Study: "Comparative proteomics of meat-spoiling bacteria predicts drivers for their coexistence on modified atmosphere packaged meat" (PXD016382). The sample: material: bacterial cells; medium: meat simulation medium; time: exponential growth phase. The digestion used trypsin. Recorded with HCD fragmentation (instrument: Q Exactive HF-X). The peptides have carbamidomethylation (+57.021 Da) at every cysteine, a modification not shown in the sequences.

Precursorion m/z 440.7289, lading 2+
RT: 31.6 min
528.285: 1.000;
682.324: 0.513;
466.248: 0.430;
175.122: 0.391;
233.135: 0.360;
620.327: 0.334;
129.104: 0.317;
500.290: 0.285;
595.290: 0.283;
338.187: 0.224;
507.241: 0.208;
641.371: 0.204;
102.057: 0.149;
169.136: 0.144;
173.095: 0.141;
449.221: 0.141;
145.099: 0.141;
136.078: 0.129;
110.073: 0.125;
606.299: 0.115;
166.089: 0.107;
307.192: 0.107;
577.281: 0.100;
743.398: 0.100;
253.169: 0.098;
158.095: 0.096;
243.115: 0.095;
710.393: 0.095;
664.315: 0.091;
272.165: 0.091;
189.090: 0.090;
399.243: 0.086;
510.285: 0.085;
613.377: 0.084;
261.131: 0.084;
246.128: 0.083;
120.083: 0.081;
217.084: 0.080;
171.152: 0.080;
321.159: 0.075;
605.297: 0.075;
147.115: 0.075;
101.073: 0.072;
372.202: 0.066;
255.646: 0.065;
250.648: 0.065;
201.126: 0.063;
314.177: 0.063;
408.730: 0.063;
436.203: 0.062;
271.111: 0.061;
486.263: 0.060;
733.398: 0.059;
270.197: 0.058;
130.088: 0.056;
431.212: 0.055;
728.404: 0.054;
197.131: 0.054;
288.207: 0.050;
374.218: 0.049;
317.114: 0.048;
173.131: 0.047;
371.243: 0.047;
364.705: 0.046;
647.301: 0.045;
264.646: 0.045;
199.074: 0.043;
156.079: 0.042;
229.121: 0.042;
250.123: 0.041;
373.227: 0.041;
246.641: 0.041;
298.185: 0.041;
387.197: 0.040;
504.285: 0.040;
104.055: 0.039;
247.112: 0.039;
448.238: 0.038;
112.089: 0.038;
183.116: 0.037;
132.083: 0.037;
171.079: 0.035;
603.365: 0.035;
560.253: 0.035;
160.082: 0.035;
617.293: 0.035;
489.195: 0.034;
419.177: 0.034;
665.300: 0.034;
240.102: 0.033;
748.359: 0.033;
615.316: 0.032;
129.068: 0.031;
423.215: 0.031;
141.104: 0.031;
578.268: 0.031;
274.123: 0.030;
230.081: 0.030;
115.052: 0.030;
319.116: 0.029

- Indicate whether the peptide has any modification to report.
  Yes: oxidation on M1.

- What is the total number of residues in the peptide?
  Number of residues: 7.

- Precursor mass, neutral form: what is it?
  Subtract 1.00728 from the m/z and multiply the result by 2: 879.443 Da.

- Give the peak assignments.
  175.12  y1
233.14  a2
620.33  y5
507.24  y4
158.10  y1-NH3
261.13  b2
408.73  precursor-CH4SO(2+)
436.20  y3
197.13  b2-CH4SO
374.22  b3
104.06  immonium M
112.09  immonium R-NH3
419.18  y3-NH3

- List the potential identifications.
  * M(+15.99)ILATCR [99%]
Apparently also in the isolation window: LREEISEQYR, charge 3, m/z 441.57; its peaks: b2 270.20, y2 338.19, b3 399.24, y3 466.25, b4 528.29, y4 595.29, b5 641.37, y5 682.32, b6 728.40